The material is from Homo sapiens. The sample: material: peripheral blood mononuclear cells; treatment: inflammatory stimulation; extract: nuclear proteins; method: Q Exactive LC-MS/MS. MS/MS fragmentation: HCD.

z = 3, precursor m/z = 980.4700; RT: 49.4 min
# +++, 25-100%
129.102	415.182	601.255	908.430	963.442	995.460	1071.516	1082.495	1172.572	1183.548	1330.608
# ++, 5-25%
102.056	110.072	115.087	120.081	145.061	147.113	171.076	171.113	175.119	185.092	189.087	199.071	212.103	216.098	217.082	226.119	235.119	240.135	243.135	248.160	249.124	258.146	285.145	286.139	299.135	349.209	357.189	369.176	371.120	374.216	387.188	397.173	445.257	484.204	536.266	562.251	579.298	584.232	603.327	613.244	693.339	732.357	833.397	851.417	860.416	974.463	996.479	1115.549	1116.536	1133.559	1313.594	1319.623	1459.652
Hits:
- HPPLPQTSSSTPSNTSFTPNQETQAQR with an M+1 precursor (probable, 85%)
- anything else (outside chance, 15%)
Monoisotopic mass: 2937.3853 Da
Share of listed intensity explained: 35%
Protein match: Myeloid cell nuclear differentiation antigen (MNDA, P41218)
Protein positions: 172-198
Organism: Homo sapiens
Measured neutral mass: 2938.388 Da (M+1 peak)
Peak labels: 102.056 -> Imm-E | 110.072 -> Imm-H | 120.081 -> Imm-F | 175.119 -> y1 | 235.119 -> b2 | 286.139 -> int(STP) | 299.135 -> int(PSN) | 357.189 -> y3-17 | 374.216 -> y3 | 445.257 -> b4 | 536.266 -> y9^2 | 603.327 -> y5 | 732.357 -> y6 | 860.416 -> y7 | 974.463 -> y8 | 1071.516 -> y9 | 1115.549 -> b11-18 | 1116.536 -> b11-17 | 1133.559 -> b11 | 1172.572 -> y10 | 1319.623 -> y11